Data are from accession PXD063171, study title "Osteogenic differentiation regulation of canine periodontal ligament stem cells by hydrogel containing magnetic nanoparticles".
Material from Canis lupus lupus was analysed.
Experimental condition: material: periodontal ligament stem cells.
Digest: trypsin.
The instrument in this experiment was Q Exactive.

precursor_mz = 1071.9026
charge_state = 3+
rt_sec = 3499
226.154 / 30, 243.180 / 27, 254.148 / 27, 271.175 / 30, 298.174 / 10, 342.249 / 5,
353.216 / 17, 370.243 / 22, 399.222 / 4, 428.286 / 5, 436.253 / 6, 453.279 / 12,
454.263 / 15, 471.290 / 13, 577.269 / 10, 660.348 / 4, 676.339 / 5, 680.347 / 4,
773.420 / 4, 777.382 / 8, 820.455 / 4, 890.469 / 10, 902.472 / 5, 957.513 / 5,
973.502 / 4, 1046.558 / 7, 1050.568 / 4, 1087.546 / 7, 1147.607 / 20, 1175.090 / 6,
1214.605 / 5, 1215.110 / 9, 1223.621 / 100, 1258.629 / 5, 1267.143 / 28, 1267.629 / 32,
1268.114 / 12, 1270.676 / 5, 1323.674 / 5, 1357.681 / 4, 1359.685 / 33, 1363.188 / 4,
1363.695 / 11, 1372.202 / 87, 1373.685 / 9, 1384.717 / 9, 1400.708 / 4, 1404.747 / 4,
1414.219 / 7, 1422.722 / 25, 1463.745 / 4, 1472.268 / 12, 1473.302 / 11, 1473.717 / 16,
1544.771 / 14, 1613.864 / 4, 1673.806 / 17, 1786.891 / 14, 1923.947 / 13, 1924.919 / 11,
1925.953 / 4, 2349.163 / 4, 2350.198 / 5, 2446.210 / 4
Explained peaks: 577.269 = y(4), 676.339 = y(5) +V, 777.382 = y(6) +T, 890.469 = y(7) +L, 1046.558 = y(9) +GV, 1147.607 = y(10) +T, 1359.685 = y(12) +PD, 680.347 = y(12)++, 1473.717 = y(13) +N, 1544.771 = y(14) +A, 1673.806 = y(15) +E, 1786.891 = y(16) +L, 1923.947 = y(17) +H, 2349.163 = y(21), 1175.090 = y(21)++, 2446.210 = y(22) +P, 1223.621 = y(22)++, 1267.143 = y(23)++ +S, 1323.674 = y(24)++ +L, 1372.202 = y(25)++ +P, 1422.722 = y(26)++ +T, 1472.268 = y(27)++ +V, 271.175 = b(2) +K(+43.01)V, 370.243 = b(3) +V, 471.290 = b(4) +T, 1214.605 = y(22)-H2O++, 1215.110 = y(22)-NH3++, 1258.629 = y(23)-NH3++, 1363.188 = y(25)-H2O++, 1363.695 = y(25)-NH3++, 1414.219 = y(26)-NH3++, 1463.745 = y(27)-NH3++, 254.148 = b(2)-NH3, 353.216 = b(3)-NH3, 453.279 = b(4)-H2O, 454.263 = b(4)-NH3, 243.180 = a(2), 342.249 = a(3), 298.174 = internal VTP, 399.222 = internal TPLS, 660.348 = internal PPTNLH
Match: K(+43.01)VVTPLSPPTNLHLEANPDTGVLTVSWER 0.90
Mods: carbamylation on K1
Molecular formula: C143H229N39O45
Calculated mass: 3212.6830 Da
Mass error: +0.9 ppm
Protein's organism: Canis lupus
Neutral mass: 3212.686 Da
Order not fixed by the main ion series: K1-V2, P9-L12, P18-D19, G21-V22, S26-R29